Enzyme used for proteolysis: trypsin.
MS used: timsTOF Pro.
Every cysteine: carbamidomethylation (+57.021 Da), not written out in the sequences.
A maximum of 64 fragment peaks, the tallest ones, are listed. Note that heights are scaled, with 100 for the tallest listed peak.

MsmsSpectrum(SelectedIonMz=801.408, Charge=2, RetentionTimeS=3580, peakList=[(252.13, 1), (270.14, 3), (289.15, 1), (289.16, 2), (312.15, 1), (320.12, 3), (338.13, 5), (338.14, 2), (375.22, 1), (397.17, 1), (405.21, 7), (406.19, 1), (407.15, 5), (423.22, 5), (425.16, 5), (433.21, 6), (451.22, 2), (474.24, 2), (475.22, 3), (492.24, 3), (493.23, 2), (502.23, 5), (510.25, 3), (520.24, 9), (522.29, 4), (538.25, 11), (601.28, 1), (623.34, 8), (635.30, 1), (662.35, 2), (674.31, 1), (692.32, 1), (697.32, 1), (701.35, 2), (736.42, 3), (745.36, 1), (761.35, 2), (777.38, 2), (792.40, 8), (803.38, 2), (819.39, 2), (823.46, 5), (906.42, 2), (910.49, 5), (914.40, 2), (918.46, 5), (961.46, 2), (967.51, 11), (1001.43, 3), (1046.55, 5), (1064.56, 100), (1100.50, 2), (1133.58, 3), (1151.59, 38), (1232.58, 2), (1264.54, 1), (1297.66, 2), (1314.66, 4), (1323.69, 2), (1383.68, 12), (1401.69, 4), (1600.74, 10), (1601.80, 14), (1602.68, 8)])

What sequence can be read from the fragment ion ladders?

The precursor m/z of 801.408 at charge 2+ translates to a neutral mass of 1600.801 Da.

y series read C-terminus first; origin at water plus a proton (19.018):
y? 375.22: +356.20 = a gap that this step does not resolve
y? 522.29: +147.07 = F
y? 623.34: +101.05 = T
y? 736.42: +113.08 = L/I
y? 823.46: +87.04 = S
y? 910.49: +87.03 = S
y? 967.51: +57.02 = G
y? 1064.56: +97.05 = P
y? 1151.59: +87.03 = S
y? 1314.66: +163.07 = Y
y? 1401.69: +87.03 = S
Subtract the last y ion from the whole peptide (MH+): 200.12 = a gap consistent with L/I + S, or T + V

b ions read from the N-terminal end; the starting point is a proton (1.007):
b? 451.22: +450.21 = a gap that this step does not resolve
b? 538.25: +87.03 = S
b? 635.30: +97.05 = P
b? 692.32: +57.02 = G

That gives {200.12}SYSPGSSLTF{356.20}; these steps do not settle the rest. L is written for L/I.

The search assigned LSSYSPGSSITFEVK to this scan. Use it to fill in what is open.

LS weighs 200.116, for the gap of 200.12.
EVK weighs 356.206, for the gap of 356.20.
Total: 1600.798 Da calculated, 1600.801 Da from the precursor.

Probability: 99%
Explained peaks: 270.14 -> b3-H2O, 320.12 -> internal SSY-H2O, 338.13 -> internal SSY, 375.22 -> y3, 423.22 -> a4, 425.16 -> internal SSYS, 433.21 -> b4-H2O, 451.22 -> b4, 510.25 -> a5, 520.24 -> b5-H2O, 522.29 -> y4, 538.25 -> b5, 623.34 -> y5, 635.30 -> b6, 674.31 -> b7-H2O, 692.32 -> b7, 701.35 -> y13^2, 736.42 -> y6, 761.35 -> b8-H2O, 792.40 -> prec-H2O^2, 823.46 -> y7, 910.49 -> y8, 961.46 -> b10-H2O, 967.51 -> y9, 1046.55 -> y10-H2O, 1064.56 -> y10, 1133.58 -> y11-H2O, 1151.59 -> y11, 1314.66 -> y12, 1383.68 -> y13-H2O, 1401.69 -> y13, 1601.80 -> prec
Probable co-eluting peptide: LADDSVSDTFFDNR (2+, m/z 801.35): 289.16 -> y2, 601.28 -> b6, 914.40 -> y7, 1001.43 -> y8, 1100.50 -> y9